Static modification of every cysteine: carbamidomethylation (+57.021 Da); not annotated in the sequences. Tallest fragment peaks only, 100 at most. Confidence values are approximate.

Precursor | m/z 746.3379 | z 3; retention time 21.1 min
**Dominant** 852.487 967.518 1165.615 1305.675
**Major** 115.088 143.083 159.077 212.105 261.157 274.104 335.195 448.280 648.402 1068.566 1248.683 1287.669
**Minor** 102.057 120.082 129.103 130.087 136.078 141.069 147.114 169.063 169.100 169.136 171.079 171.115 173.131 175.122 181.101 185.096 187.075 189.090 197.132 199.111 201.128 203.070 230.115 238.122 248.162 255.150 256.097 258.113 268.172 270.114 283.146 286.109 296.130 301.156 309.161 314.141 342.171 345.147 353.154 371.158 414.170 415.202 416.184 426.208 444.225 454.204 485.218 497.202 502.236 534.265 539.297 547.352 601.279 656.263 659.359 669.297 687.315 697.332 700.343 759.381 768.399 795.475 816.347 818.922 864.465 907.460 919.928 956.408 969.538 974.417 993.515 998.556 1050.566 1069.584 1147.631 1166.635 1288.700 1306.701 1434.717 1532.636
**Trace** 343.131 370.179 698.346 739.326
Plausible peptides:
- AASADSTTEGT(+79.97)PTDGFTVLSTK | 0.65
- AASADSTT(+79.97)EGTPTDGFTVLSTK | 0.15
- AASADS(+79.97)TTEGTPTDGFTVLSTK | 0.10
- AASADST(+79.97)TEGTPTDGFTVLSTK | 0.05
Protein match: Core histone macro-H2A.1 (Macroh2a1, Q9QZQ8)
Protein positions: 168-189
Peaks accounted for under the best match: y(1) 147.114 | y(2) 248.162 | y(3) 335.195 | y(4) 448.280 | y(5) 547.352 | y(6) 648.402 | y(7) 795.475 | y(8) 852.487 | y(9) 967.518 | y(10) 1068.566 | y(11) 1165.615 | b(2) 143.083 | b(3) 230.115 | b(4) 301.156 | b(5) 416.184 | y(1)-H2O 129.103 | y(1)-NH3 130.087 | y(10)-H2O 1050.566 | y(13)-H3PO4 1305.675 | y(14)-H3PO4 1434.717 | y(15)-H3PO4(2+) 768.399 | y(16)-H3PO4(2+) 818.922 | b(3)-H2O 212.105 | b(4)-H2O 283.146 | b(9)-H2O 816.347 | b(11)-H3PO4 974.417 | a(2) 115.088 | AS-H2O internal 141.069 | AS internal 159.077 | ST-H2O internal 171.079 | PT-CO internal 171.115 | PT-H2O internal 181.101 | AD internal 187.075 | ST internal 189.090 | PT internal 199.111 | DS internal 203.070 | SAD-H2O internal 256.097 | SAD internal 274.104 | PTDG internal 371.158 | imm(E) 102.057 | imm(F) 120.082

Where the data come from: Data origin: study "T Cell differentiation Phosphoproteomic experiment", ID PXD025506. Organism: Mus musculus. The study asks how T cell receptor, TGF-beta receptor and IL-6 receptor signals combine to shape early kinase signalling during regulatory T cell versus Th17 induction. D10.G4.1 mouse CD4+ T cells were left unactivated or stimulated for 10 min with combinations of CD3/CD28 beads, TGF-beta1 and IL-6 (four biological replicates), and phosphopeptides were quantified label-free. Recorded for this sample: strain: D10.G4.1 T cell line; material: CD4+ T cells; time: 10 min; medium: RPMI 1640 with 10% fetal bovine serum and IL-2; extract: Fe-NTA phosphopeptide enrichment of tryptic digest. Cleavage enzyme: trypsin. Recorded on Q Exactive HF.